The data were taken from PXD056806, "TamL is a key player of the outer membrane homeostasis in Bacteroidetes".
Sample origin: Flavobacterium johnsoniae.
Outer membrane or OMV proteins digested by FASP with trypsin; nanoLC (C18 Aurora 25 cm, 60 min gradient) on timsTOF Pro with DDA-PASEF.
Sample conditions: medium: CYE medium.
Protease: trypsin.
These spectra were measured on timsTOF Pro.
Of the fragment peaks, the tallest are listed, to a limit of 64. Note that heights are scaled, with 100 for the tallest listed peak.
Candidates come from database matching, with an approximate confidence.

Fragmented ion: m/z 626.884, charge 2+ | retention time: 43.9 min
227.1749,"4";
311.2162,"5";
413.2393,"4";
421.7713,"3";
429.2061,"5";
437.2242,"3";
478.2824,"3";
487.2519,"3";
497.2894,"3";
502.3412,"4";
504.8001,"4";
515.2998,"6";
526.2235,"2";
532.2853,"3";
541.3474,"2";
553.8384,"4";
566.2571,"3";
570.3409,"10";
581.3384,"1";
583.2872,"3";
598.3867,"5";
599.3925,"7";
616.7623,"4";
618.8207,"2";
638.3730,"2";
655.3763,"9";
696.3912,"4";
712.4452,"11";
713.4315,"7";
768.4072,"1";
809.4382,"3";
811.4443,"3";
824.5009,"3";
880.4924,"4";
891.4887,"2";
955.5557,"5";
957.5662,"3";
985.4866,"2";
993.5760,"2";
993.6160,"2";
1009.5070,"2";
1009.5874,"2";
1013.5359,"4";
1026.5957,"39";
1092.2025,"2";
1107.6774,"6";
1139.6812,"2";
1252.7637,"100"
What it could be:
  ILADKNPGALLK, 0.99
Chemical formula: C57H101N15O16; Monoisotopic mass: 1251.7551 Da; Explained intensity: 70%; Bonds covered: 10 of 11; Species: Flavobacterium johnsoniae; Order taken from the database: P7-G8
Peak identities:
- y6+, 598.3867
- y7+, 712.4452
- y9+, 955.5557
- y9++, 478.2824
- y10+, 1026.5957
- y11+, 1139.6812
- y11++, 570.3409
- b2+, 227.1749
- b4+, 413.2393
- b6+, 655.3763
- b8+, 809.4382
- b9+, 880.4924
- b10+, 993.5760
- b10++, 497.2894
- b11++, 553.8384
- y10-H2O++, 504.8001
- p+, 1252.7637
- ADKN internal, 429.2061